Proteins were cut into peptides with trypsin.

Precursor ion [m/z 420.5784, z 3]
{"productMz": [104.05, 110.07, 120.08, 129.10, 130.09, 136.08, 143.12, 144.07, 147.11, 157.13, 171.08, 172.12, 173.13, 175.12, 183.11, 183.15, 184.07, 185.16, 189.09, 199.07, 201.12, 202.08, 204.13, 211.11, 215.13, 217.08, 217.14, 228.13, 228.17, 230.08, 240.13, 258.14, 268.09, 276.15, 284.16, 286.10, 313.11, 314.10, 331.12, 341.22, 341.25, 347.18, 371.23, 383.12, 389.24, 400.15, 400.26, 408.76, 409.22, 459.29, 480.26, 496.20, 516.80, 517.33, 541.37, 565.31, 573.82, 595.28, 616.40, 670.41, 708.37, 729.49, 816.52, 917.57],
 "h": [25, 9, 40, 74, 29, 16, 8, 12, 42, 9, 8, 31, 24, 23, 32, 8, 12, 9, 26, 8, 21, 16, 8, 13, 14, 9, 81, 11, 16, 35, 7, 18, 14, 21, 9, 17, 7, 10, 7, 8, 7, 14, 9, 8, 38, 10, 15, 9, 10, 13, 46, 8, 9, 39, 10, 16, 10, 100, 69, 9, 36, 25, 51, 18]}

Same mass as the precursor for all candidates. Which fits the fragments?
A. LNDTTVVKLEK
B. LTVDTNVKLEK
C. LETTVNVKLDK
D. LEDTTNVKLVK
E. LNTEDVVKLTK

A fits best. The number of matched b and y ions is 12 for A, 6 for B, 2 for C, 2 for D and 4 for E.

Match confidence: very high
Identified fragments:
129.10  y1-H2O
616.40  y5
816.52  y7
147.11  y1
517.33  y4
389.24  y3
130.09  y1-NH3
276.15  y2
917.57  y8
258.14  y2-H2O
565.31  y10-NH3(2+)
459.29  y8(2+)
211.11  b2-NH3
228.13  b2
573.82  y10(2+)
516.80  y9(2+)
371.23  y3-H2O
408.76  y7(2+)
341.25  internal-VKL
313.11  internal-NDT-H2O
331.12  internal-NDT